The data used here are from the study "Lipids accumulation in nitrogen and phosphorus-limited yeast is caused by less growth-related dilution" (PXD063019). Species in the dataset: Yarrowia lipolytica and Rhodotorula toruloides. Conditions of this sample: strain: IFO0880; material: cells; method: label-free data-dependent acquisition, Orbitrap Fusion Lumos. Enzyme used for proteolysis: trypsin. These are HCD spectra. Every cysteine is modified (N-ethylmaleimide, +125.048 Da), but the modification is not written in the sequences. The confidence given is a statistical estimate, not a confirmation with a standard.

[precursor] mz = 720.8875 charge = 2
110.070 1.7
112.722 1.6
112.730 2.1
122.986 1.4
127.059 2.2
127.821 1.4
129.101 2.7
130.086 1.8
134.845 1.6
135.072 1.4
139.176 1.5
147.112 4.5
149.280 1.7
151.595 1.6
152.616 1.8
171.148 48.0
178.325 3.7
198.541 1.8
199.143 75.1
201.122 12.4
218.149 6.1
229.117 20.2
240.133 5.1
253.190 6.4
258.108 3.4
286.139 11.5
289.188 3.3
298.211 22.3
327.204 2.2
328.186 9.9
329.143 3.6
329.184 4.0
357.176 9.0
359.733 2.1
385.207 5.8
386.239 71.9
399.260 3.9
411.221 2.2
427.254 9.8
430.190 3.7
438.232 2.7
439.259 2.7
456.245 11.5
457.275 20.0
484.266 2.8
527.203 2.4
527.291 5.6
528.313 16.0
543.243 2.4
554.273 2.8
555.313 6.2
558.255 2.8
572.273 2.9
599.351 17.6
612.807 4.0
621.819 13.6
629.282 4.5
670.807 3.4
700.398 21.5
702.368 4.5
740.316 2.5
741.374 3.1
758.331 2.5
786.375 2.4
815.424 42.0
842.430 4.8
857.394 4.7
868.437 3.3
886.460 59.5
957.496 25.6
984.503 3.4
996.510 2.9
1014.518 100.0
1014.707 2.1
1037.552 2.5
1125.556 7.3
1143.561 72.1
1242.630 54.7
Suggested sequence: VVVEGAADTAAAPAAK
Confidence in the match: 0.99
Modified residues: none
Elemental formula: C62H105N17O22
Monoisotopic mass: 1439.7620 Da
Error: -1.1 ppm
Intensity explained: 87%
Peaks accounted for: y1-H2O = 129.101; y1-NH3 = 130.086; y1 = 147.112; a2 = 171.148; b2 = 199.143; y2-NH3 = 201.122; y2 = 218.149; internal VE = 229.117; internal AAP = 240.133; internal EGA = 258.108; internal VEG = 286.139; y3 = 289.188; b3 = 298.211; internal VVE = 328.186; internal EGAA = 329.143; internal VEGA = 357.176; internal VVEG = 385.207; y4 = 386.239; a4 = 399.260; b4 = 427.254; y5 = 457.275; y6 = 528.313; b6 = 555.313; y7 = 599.351; y14-H2O^2 = 612.807; y14^2 = 621.819; y8 = 700.398; b8 = 741.374; y9 = 815.424; b9 = 842.430; y10 = 886.460; y11 = 957.496; b11 = 984.503; y12-H2O = 996.510; y12 = 1014.518; y13-H2O = 1125.556; y13 = 1143.561; y14 = 1242.630